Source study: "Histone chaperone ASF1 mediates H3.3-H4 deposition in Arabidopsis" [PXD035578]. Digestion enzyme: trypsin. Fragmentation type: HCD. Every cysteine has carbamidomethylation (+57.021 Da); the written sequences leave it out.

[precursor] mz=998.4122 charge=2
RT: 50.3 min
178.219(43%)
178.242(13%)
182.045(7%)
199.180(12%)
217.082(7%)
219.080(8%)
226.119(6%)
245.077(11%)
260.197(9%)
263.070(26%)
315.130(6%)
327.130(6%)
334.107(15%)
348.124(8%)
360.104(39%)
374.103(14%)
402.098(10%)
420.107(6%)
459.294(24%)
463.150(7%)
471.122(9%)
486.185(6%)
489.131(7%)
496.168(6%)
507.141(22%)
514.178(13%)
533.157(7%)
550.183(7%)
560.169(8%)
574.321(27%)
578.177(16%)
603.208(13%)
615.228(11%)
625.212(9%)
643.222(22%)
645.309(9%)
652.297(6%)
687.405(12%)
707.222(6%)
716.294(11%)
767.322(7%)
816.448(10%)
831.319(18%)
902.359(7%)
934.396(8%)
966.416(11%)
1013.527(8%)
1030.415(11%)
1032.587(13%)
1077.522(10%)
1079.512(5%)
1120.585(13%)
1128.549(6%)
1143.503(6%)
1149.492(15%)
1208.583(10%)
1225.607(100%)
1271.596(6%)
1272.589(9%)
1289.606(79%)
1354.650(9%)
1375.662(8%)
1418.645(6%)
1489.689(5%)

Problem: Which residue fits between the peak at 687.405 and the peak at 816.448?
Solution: The residue matching the gap of 129.043 is glutamate (E), residue mass 129.043.

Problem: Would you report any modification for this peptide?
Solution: Yes, the peptide carries oxidation on M4 and oxidation on M10.

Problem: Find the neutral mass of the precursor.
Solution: With 1.00728 as the proton mass, (m/z − 1.00728) × 2 = 1994.810 Da.

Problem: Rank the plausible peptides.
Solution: DEDM[Oxidation]AEPDNM[Oxidation]EIDAQIK (confident, 99%)

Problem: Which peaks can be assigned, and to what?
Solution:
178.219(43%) ?
178.242(13%) ?
182.045(7%) ?
199.180(12%) ?
217.082(7%) a2
219.080(8%) ?
226.119(6%) ?
245.077(11%) b2
260.197(9%) y2
263.070(26%) ?
315.130(6%) int. DAQ
327.130(6%) int. PDN
334.107(15%) int. DM[Oxidation]A
348.124(8%) int. M[Oxidation]AE
360.104(39%) b3
374.103(14%) ?
402.098(10%) ?
420.107(6%) ?
459.294(24%) y4
463.150(7%) int. EDM[Oxidation]A
471.122(9%) ?
486.185(6%) ?
489.131(7%) b4-H2O
496.168(6%) ?
507.141(22%) b4
514.178(13%) b5-CH4SO
533.157(7%) ?
550.183(7%) a5
560.169(8%) b5-H2O
574.321(27%) y5
578.177(16%) b5
603.208(13%) int. PDNM[Oxidation]E
615.228(11%) ?
625.212(9%) ?
643.222(22%) b6-CH4SO
645.309(9%) y11(2+)
652.297(6%) ?
687.405(12%) y6
707.222(6%) b6
716.294(11%) int. PDNM[Oxidation]EI
767.322(7%) ?
816.448(10%) y7
831.319(18%) ?
902.359(7%) ?
934.396(8%) ?
966.416(11%) precursor-CH4SO(2+)
1013.527(8%) y9-CH4SO
1030.415(11%) ?
1032.587(13%) ?
1077.522(10%) y9
1079.512(5%) ?
1120.585(13%) ?
1128.549(6%) y10-CH4SO
1143.503(6%) ?
1149.492(15%) ?
1208.583(10%) ?
1225.607(100%) y11-CH4SO
1271.596(6%) y11-H2O
1272.589(9%) y11-NH3
1289.606(79%) y11
1354.650(9%) y12-CH4SO
1375.662(8%) ?
1418.645(6%) y12
1489.689(5%) y13

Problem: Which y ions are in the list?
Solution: y2, y4, y5, y6, y7, y9, y11, y12 and y13.

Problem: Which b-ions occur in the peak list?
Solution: b2, b3, b4, b5 and b6.

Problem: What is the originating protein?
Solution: DEK domain-containing chromatin-associated protein 3 (DEK3, Q9SUA1), residues 43 to 59; the same sequence is also encoded elsewhere (other genes: 3).

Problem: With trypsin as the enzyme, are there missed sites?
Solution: The peptide contains none.